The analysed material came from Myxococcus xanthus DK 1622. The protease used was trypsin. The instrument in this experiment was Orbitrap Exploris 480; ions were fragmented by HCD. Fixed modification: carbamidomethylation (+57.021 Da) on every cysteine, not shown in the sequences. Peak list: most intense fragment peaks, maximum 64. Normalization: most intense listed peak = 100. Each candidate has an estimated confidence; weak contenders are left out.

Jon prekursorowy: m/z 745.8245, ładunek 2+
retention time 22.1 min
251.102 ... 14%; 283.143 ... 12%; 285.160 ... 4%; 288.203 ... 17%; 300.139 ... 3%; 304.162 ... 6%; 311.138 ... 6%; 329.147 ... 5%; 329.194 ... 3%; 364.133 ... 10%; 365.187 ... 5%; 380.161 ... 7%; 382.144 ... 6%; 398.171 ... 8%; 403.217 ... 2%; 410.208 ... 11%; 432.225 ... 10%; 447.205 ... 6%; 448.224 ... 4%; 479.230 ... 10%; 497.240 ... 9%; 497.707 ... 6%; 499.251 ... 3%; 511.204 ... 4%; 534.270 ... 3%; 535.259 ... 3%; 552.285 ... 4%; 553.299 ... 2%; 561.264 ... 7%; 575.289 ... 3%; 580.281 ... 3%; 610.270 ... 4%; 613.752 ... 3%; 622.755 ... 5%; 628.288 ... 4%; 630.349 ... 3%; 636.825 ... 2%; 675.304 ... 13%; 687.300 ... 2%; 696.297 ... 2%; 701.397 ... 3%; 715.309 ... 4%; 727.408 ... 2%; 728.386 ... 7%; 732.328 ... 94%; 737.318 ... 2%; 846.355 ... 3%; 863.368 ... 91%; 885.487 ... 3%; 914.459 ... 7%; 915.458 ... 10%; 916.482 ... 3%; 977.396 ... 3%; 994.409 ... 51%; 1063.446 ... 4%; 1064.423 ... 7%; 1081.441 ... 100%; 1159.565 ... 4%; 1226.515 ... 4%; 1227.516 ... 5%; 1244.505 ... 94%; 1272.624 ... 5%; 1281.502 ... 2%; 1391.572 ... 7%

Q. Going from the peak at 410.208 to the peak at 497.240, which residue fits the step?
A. It works out to 87.032, which fits serine (S) (residue mass 87.032).

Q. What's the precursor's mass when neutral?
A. 1489.634 Da [(m/z − 1.00728) × 2].

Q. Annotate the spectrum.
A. {"304.16": "y2", "432.23": "y3", "561.26": "y4", "675.30": "y5", "732.33": "y6", "863.37": "y7", "994.41": "y8", "497.71": "y8++", "1081.44": "y9", "1244.51": "y10", "622.76": "y10++", "1391.57": "y11", "696.30": "y11++", "410.21": "b3", "497.24": "b4", "1064.42": "y9-NH3", "613.75": "y10-H2O++", "479.23": "b4-H2O", "610.27": "b5-H2O", "737.32": "parent-NH3++", "251.10": "internal-YS", "283.14": "internal-FY-CO", "311.14": "internal-FY", "364.13": "internal-YSM-H2O", "380.16": "internal-FYS-H2O", "382.14": "internal-YSM", "398.17": "internal-FYS"}

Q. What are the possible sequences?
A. VFYSMMGNEQER (0.99)

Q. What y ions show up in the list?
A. y2, y3, y4, y5, y6, y7, y8, y9, y10 and y11.

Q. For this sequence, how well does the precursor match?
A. Calc. m/z 745.8238, error +1.0 ppm.

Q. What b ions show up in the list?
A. b3 and b4.

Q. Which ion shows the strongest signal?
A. At m/z 1081.441 the ion is y9, which denotes the last 9 residues (SMMGNEQER), charge 1+.